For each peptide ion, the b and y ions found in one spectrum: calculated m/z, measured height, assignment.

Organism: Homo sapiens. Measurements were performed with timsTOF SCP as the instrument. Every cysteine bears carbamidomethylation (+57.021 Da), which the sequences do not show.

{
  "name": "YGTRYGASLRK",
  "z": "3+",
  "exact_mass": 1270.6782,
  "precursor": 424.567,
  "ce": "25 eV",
  "peak_list": [[416.30, 44, "y3"], [503.33, 38, "y4"], [526.30, 72, "y9++"], [554.81, 100, "y10++"], [574.37, 57, "y5"], [631.39, 55, "y6"], [698.33, 37, "b6"], [794.45, 56, "y7"], [856.39, 48, "b8"]]
}

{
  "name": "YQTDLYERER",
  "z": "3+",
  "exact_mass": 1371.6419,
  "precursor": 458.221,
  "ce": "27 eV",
  "peak_list": [[292.13, 27, "b2"], [304.16, 34, "y2"], [376.69, 27, "y5++"], [433.23, 100, "y6++"], [490.74, 49, "y7++"], [541.27, 76, "y8++"], [589.31, 50, "y4"], [605.30, 43, "y9++"], [752.37, 39, "y5"], [865.45, 17, "y6"]]
}

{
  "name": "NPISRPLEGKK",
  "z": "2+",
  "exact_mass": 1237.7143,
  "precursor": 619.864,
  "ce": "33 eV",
  "peak_list": [[275.21, 65, "y2"], [325.19, 100, "b3"], [332.23, 48, "y3"], [412.22, 47, "b4"], [568.32, 40, "b5"], [671.41, 79, "y6"], [778.46, 27, "b7"], [827.51, 22, "y7"], [907.50, 40, "b8"], [914.54, 40, "y8"], [964.52, 41, "b9"], [1027.63, 6, "y9"], [1092.62, 51, "b10"]]
}